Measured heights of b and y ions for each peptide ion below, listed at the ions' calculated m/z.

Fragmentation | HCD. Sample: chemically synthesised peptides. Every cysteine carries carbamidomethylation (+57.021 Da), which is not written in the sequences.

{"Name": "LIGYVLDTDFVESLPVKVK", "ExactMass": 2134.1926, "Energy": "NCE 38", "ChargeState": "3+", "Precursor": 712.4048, "peaks": {"147.11": [330, "y1"], "227.18": [619, "b2"], "246.18": [145, "y2"], "284.20": [265, "b3"], "374.28": [294, "y3"], "570.40": [999, "y5"], "683.48": [91, "y6"], "770.51": [360, "y7"], "795.44": [115, "y14++"], "899.56": [473, "y8"], "955.02": [107, "y17++"], "990.51": [112, "b9"], "998.62": [236, "y9"], "1145.69": [135, "y10"], "1361.77": [168, "y12"], "1476.79": [139, "y13"], "1589.88": [120, "y14"]}}

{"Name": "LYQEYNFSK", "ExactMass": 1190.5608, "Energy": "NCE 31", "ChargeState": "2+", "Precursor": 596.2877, "peaks": {"147.11": [108, "y1"], "234.14": [204, "y2"], "277.15": [291, "b2"], "329.66": [30, "y5++"], "381.21": [249, "y3"], "405.21": [76, "b3"], "458.21": [48, "y7++"], "495.26": [308, "y4"], "534.26": [37, "b4"], "539.75": [77, "y8++"], "658.32": [485, "y5"], "787.36": [801, "y6"], "915.42": [999, "y7"], "1078.48": [370, "y8"]}}

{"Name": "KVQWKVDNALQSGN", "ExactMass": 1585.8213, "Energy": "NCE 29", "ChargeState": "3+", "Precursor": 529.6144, "peaks": {"133.06": [999, "y1"], "190.08": [263, "y2"], "228.17": [55, "b2"], "277.11": [215, "y3"], "356.23": [135, "b3"], "535.29": [209, "b9++"], "542.31": [112, "b4"], "591.84": [169, "b10++"], "655.86": [146, "b11++"], "727.89": [73, "b13++"]}}

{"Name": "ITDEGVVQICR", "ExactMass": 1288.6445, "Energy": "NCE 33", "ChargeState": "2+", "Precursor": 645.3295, "peaks": {"175.12": [140, "y1"], "215.14": [345, "b2"], "330.17": [146, "b3"], "335.15": [223, "y2"], "338.18": [20, "y5++"], "387.72": [2, "y6++"], "448.23": [232, "y3"], "459.21": [40, "b4"], "480.75": [6, "y8++"], "516.23": [47, "b5"], "538.26": [2, "y9++"], "576.29": [515, "y4"], "588.79": [7, "y10++"], "615.30": [41, "b6"], "675.36": [999, "y5"], "714.37": [10, "b7"], "774.43": [192, "y6"], "831.45": [702, "y7"], "842.43": [9, "b8"], "960.49": [318, "y8"], "1075.52": [700, "y9"], "1176.57": [284, "y10"]}}

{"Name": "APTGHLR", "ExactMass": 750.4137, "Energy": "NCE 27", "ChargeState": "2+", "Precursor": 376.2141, "peaks": {"169.10": [108, "b2"], "175.12": [60, "y1"], "241.65": [29, "y4++"], "270.14": [14, "b3"], "288.20": [40, "y2"], "292.17": [95, "y5++"], "327.17": [5, "b4"], "340.70": [999, "y6++"], "425.26": [53, "y3"], "464.23": [4, "b5"], "482.28": [311, "y4"], "577.31": [5, "b6"], "583.33": [708, "y5"], "680.38": [122, "y6"]}}

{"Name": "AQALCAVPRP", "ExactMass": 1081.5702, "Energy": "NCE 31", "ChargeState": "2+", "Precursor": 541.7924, "peaks": {"116.07": [73, "y1"], "200.10": [514, "b2"], "271.14": [501, "b3"], "272.17": [38, "y2"], "350.18": [79, "y6++"], "369.22": [461, "y3"], "384.22": [34, "b4"], "406.73": [49, "y7++"], "468.29": [176, "y4"], "539.33": [253, "y5"], "699.36": [718, "y6"], "812.44": [398, "y7"], "883.48": [999, "y8"]}}

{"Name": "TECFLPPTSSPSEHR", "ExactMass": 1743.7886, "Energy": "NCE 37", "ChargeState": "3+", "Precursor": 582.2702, "peaks": {"175.12": [289, "y1"], "231.10": [362, "b2"], "264.63": [20, "y4++"], "312.18": [395, "y2"], "313.16": [226, "y5++"], "356.67": [31, "y6++"], "391.13": [232, "b3"], "400.19": [20, "y7++"], "441.22": [56, "y3"], "450.71": [24, "y8++"], "499.24": [270, "y9++"], "528.25": [197, "y4"], "538.20": [123, "b4"], "547.76": [999, "y10++"], "625.31": [633, "y5"], "651.28": [118, "b5"], "712.34": [244, "y6"], "799.37": [436, "y7"], "900.42": [331, "y8"], "997.47": [575, "y9"], "1033.47": [25, "b9"], "1094.52": [311, "y10"], "1207.61": [20, "y11"]}}

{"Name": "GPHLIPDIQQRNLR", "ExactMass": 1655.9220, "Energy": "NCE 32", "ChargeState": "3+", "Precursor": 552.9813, "peaks": {"155.08": [146, "b2"], "175.12": [214, "y1"], "288.20": [36, "y2"], "292.14": [302, "b3"], "365.70": [43, "b7++"], "402.25": [20, "y3"], "405.22": [283, "b4"], "464.28": [857, "y7++"], "518.31": [199, "b5"], "521.79": [33, "y8++"], "570.32": [908, "y9++"], "626.86": [881, "y10++"], "683.40": [999, "y11++"], "685.37": [53, "b12++"], "730.39": [86, "b7"], "751.93": [383, "y12++"]}}

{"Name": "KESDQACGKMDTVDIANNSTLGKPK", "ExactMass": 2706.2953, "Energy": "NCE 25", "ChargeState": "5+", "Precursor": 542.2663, "peaks": {"147.11": [22, "y1"], "215.14": [11, "y6+++"], "244.17": [150, "y2"], "258.14": [19, "b2"], "271.69": [10, "y5++"], "294.63": [46, "b5++"], "330.15": [36, "b6++"], "343.86": [19, "y10+++"], "372.26": [11, "y3"], "381.56": [29, "y11+++"], "419.90": [12, "y12+++"], "422.75": [16, "y8++"], "429.28": [65, "y4"], "451.19": [26, "b12+++"], "452.92": [16, "y13+++"], "460.20": [58, "b4"], "479.77": [161, "y9++"], "515.29": [537, "y10++"], "522.56": [11, "b14+++"], "542.37": [236, "y5"], "568.25": [15, "b10++"], "571.83": [222, "y11++"], "588.26": [110, "b5"], "625.76": [133, "b11++"], "629.34": [999, "y12++"], "643.41": [39, "y6"], "659.30": [94, "b6"], "676.28": [464, "b12++"], "678.88": [47, "y13++"], "683.67": [106, "y19+++"], "707.35": [56, "y20+++"], "725.82": [52, "b13++"], "730.45": [35, "y7"], "783.33": [220, "b14++"], "819.33": [36, "b7"], "839.87": [17, "b15++"], "844.49": [24, "y8"], "876.35": [16, "b8"], "958.53": [21, "y9"], "1029.57": [29, "y10"]}}

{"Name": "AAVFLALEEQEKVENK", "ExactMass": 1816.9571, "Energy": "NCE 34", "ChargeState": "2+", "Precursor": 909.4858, "peaks": {"143.08": [228, "b2"], "147.11": [103, "y1"], "242.15": [999, "b3"], "261.16": [484, "y2"], "389.22": [287, "b4"], "390.20": [134, "y3"], "489.27": [178, "y4"], "502.30": [199, "b5"], "573.34": [197, "b6"], "617.36": [227, "y5"], "623.32": [59, "y10++"], "658.84": [37, "y11++"], "686.42": [32, "b7"], "715.38": [64, "y12++"], "746.40": [107, "y6"], "788.91": [23, "y13++"], "838.45": [69, "y14++"], "874.46": [104, "y7"], "1003.51": [201, "y8"], "1132.55": [280, "y9"], "1245.63": [278, "y10"], "1316.67": [461, "y11"], "1428.77": [27, "b13"], "1429.75": [171, "y12"], "1576.82": [84, "y13"]}}

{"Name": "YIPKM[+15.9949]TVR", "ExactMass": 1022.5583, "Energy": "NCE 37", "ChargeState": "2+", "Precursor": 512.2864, "peaks": {"175.12": [123, "y1"], "274.19": [32, "y2"], "277.15": [73, "b2"], "325.69": [167, "y5++"], "374.21": [999, "b3"], "374.21": [999, "y6++"], "375.24": [76, "y3"], "430.75": [29, "y7++"], "522.27": [299, "y4"], "650.37": [181, "y5"], "747.42": [753, "y6"]}}

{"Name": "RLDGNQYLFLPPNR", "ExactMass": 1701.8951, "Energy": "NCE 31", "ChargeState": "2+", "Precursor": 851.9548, "peaks": {"175.12": [288, "y1"], "270.19": [51, "b2"], "385.22": [999, "b3"], "386.21": [114, "y3"], "424.21": [26, "b7++"], "442.24": [16, "b4"], "480.75": [21, "b8++"], "483.27": [508, "y4"], "556.28": [17, "b5"], "596.35": [61, "y5"], "684.34": [59, "b6"], "743.42": [77, "y6"], "847.41": [53, "b7"], "856.50": [55, "y7"], "960.49": [83, "b8"], "1019.57": [75, "y8"], "1107.56": [168, "b9"], "1147.63": [57, "y9"], "1220.64": [577, "b10"], "1318.69": [607, "y11"], "1433.72": [61, "y12"], "1528.79": [62, "b13"], "1546.80": [61, "y13"]}}

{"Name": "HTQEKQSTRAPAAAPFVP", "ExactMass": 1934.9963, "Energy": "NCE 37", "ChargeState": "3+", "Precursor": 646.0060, "peaks": {"116.07": [775, "y1"], "215.14": [90, "y2"], "239.11": [224, "b2"], "367.17": [24, "b3"], "496.22": [56, "b4"], "584.30": [63, "b10++"], "624.31": [26, "b5"], "668.34": [119, "b12++"], "703.86": [419, "b13++"], "739.38": [999, "b14++"], "752.37": [34, "b6"], "787.91": [152, "b15++"], "861.44": [223, "b16++"], "1477.75": [42, "b14"]}}

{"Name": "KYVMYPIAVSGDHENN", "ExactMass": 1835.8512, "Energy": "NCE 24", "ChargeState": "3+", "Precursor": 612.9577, "peaks": {"133.06": [559, "y1"], "247.10": [25, "y2"], "292.17": [29, "b2"], "343.13": [19, "y6++"], "343.17": [22, "b5++"], "386.65": [156, "y7++"], "391.23": [27, "b3"], "391.70": [743, "b6++"], "436.18": [252, "y8++"], "471.70": [90, "y9++"], "483.76": [420, "b8++"], "522.27": [117, "b4"], "533.29": [125, "b9++"], "628.23": [48, "y5"], "658.30": [24, "y12++"], "685.25": [181, "y6"], "772.29": [999, "y7"], "782.39": [135, "b6"], "871.35": [377, "y8"], "895.47": [467, "b7"], "942.39": [521, "y9"], "966.51": [682, "b8"], "1065.58": [110, "b9"]}}